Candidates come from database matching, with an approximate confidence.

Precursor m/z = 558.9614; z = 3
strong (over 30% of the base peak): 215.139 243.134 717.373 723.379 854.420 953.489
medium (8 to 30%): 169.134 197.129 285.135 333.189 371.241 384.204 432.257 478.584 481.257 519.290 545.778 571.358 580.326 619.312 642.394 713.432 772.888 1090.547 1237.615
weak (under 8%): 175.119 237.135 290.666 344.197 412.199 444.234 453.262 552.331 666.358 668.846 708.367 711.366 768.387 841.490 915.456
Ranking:
  FDGIMQAAQAASIPVR (fairly high, 90%)
Calculated monoisotopic mass: 1673.8559 Da
Precursor mass error: +3.8 ppm
Intensity explained: 7%
Measured neutral mass: 1673.862 Da
Order taken from the database: F1-A8, S12-I13, P14-V15
Assigned peaks: 175.12 = y1, 371.24 = y3, 571.36 = y5, 642.39 = y6, 713.43 = y7, 841.49 = y8
Likely also present: IEPVFHVMGFSVTGR (3+, m/z 559.29): 243.13 = b2, 333.19 = y3, 432.26 = y4, 519.29 = y5, 666.36 = y6, 723.38 = b6, 854.42 = y8, 953.49 = b8, 1090.55 = y10, 1237.62 = y11

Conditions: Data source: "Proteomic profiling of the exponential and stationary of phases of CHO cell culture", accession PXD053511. Sample origin: Cricetulus griseus. The sample: strain: CHO-K1GS (non-antibody producing); material: cell pellet; medium: CD FortiCHO with 4 mM L-glutamine; treatment: cycloheximide before harvest; dose: 100 µg/ml for 5 min; time: 96 h (exponential phase). The proteins had been digested by trypsin. The instrument in this experiment was Orbitrap Eclipse; ions were fragmented by HCD.